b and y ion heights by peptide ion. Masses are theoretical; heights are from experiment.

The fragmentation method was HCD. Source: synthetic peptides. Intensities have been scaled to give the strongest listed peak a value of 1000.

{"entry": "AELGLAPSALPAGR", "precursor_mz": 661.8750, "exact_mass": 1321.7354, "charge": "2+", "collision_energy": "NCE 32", "masses": [175.119,201.087,232.140,303.178,314.171,371.193,384.722,400.230,420.240,484.277,513.314,555.314,561.835,584.352,652.366,671.383,739.398,768.436,810.436,839.473,923.520,952.557,1009.579,1122.663], "heights": [16,145,6,4,40,112,85,133,15,53,33,32,2,25,1,42,2,1000,3,318,1,48,115,24], "assignment": ["y1","b2","y2","y3","b3","b4","y8(2+)","y4","y9(2+)","b5","y5","b6","y12(2+)","y6","b7","y7","b8","y8","b9","y9","b10","y10","y11","y12"]}

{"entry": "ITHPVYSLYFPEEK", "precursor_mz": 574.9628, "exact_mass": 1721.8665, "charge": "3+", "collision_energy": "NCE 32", "masses": [147.113,215.139,251.629,274.663,276.155,325.163,352.198,356.195,399.711,405.198,406.695,449.251,456.253,502.251,548.319,649.319,686.345,711.382,724.366,798.414,812.383,911.499,925.467,1012.499,1074.562,1175.562,1371.683], "heights": [32,13,70,4,194,48,222,7,31,53,9,15,6,1000,122,409,5,114,7,179,305,130,41,29,61,4,4], "assignment": ["y1","b2","y4(2+)","b5(2+)","y2","y5(2+)","b3","b6(2+)","b7(2+)","y3","y6(2+)","b4","b8(2+)","y4","b5","y5","y11(2+)","b6","b12(2+)","b7","y6","b8","y7","y8","b9","y9","y11"]}

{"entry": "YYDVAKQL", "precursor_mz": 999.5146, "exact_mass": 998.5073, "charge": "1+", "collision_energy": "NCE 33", "masses": [260.160,327.134,388.255,442.161,459.293,541.229,558.361,612.266,673.388,868.420], "heights": [129,163,274,1000,135,166,37,154,31,222], "assignment": ["y2","b2","y3","b3","y4","b4","y5","b5","y6","b7"]}

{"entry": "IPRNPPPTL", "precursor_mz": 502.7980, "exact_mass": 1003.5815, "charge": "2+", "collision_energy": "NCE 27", "masses": [132.102,211.144,289.674,338.200,367.245,386.727,427.255,437.251,446.256,481.288,524.308,578.341,638.351,675.394,794.452,873.494,891.505], "heights": [182,49,258,423,42,244,324,972,1000,607,283,267,17,110,153,343,449], "assignment": ["y1","b2","b5(2+)","b6(2+)","b3","b7(2+)","y4","b8(2+)","y8(2+)","b4","y5","b5","y6","b6","y7","b8","y8"]}

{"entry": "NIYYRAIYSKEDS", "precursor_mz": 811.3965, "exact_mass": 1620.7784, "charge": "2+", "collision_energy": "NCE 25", "masses": [106.050,221.077,228.134,350.119,391.198,391.203,478.214,554.261,565.246,616.301,636.840,697.833,701.362,710.362,728.310,754.375,758.875,781.399,841.394,894.483,912.431,1057.547,1068.532,1144.579,1231.595,1272.674,1394.659], "heights": [26,13,195,46,68,68,132,9,214,16,44,185,652,47,185,45,1000,43,21,280,20,282,30,165,58,104,132], "assignment": ["y1","y2","b2","y3","b3","b6(2+)","y4","b4","y5","y10(2+)","b10(2+)","y11(2+)","b11(2+)","b5","y6","y12(2+)","b12(2+)","b6","y7","b7","y8","b8","y9","b9","y10","b10","y11"]}

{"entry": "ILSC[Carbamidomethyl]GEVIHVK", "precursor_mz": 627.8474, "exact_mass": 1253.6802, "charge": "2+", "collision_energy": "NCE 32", "masses": [147.113,227.175,246.181,314.207,383.240,471.247,496.324,514.763,571.305,595.393,724.435,759.371,781.457,941.487,1009.514,1028.519,1108.582,1141.603], "heights": [166,371,94,63,315,141,132,219,144,114,52,19,392,242,24,1000,15,132], "assignment": ["y1","b2","y2","b3","y3","y8(2+)","y4","y9(2+)","y10(2+)","y5","y6","b7","y7","y8","b9","y9","b10","y10"]}